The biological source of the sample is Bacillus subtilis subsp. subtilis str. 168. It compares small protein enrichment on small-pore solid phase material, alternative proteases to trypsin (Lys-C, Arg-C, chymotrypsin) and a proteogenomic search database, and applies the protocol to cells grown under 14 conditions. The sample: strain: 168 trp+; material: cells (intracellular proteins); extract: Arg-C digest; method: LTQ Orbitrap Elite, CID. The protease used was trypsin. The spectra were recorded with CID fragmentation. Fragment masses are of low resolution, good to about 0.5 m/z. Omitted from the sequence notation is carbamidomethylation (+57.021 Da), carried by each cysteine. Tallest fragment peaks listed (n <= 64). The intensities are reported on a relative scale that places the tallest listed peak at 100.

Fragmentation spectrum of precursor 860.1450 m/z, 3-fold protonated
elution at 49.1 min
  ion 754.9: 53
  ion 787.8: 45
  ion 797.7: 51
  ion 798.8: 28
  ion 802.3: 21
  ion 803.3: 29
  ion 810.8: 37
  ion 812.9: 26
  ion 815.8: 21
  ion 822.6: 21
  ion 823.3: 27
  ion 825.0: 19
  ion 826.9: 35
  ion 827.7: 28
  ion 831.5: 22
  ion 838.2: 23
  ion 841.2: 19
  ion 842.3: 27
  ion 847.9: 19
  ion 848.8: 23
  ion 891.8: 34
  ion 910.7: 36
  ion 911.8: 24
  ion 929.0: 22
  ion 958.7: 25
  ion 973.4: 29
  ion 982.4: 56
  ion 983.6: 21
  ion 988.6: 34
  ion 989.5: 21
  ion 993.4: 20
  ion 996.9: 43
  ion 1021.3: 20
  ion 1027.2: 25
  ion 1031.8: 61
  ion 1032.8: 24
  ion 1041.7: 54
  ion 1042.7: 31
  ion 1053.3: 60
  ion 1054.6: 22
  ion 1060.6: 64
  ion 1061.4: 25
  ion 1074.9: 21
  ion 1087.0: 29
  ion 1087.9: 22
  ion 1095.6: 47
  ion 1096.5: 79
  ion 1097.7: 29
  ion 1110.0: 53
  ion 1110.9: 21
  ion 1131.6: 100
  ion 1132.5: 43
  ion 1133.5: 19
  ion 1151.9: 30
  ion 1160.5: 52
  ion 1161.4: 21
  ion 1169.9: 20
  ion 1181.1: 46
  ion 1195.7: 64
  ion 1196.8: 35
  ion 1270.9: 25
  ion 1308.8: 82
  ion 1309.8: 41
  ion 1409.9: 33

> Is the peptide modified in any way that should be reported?
No, none.

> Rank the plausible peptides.
SMVAQVEHTIVITKDEPIILTKL
Estimated confidence: 0.99

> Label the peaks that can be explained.
y(7) at 797.7, y(9) +DE at 1041.7, y(10) +K at 1169.9, y(11) +T at 1270.9, y(17)++ at 982.4, y(18)++ +V at 1031.8, y(19)++ +Q at 1095.6, y(20)++ +A at 1131.6, y(20)+++ at 754.9, y(21)++ +V at 1181.1, y(21)+++ at 787.8, b(11) at 1195.7, b(12) +I at 1308.8, b(13) +T at 1409.9, b(15)++ +KD at 826.9, b(16)++ +E at 891.8, b(18)++ +PI at 996.9, b(19)++ +I at 1053.3, b(20)++ +L at 1110.0, b(21)++ +T at 1160.5, y(9) iso1 at 1042.7, b(11) iso1 at 1196.8, b(12) iso1 at 1309.8

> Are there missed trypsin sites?
Missed cleavages: 2; C-terminal to K14 and K22.

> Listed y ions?
y7, y9, y10, y11, y17, y18, y19, y20 and y21.